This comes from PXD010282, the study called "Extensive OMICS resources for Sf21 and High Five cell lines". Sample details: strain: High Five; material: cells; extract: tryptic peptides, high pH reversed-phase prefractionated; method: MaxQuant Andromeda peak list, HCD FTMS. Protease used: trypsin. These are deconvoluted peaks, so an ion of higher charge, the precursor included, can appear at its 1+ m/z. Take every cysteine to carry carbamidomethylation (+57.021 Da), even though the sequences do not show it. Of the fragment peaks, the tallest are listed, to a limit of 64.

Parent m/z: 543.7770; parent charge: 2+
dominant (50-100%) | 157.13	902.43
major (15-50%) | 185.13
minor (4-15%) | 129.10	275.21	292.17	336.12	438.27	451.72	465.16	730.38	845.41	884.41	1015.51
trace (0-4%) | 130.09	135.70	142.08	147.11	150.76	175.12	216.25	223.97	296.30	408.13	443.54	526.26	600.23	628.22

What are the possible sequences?
ALGDYEYKK (prob. 0.99)

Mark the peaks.
129.10 y1-H2O
130.09 y1-NH3
147.11 y1
157.13 a2
185.13 b2
275.21 y2
292.17 int YK
336.12 int GDY
438.27 y3
451.72 y7^2+
465.16 int GDYE
730.38 y5
845.41 y6
884.41 y7-H2O
902.43 y7
1015.51 y8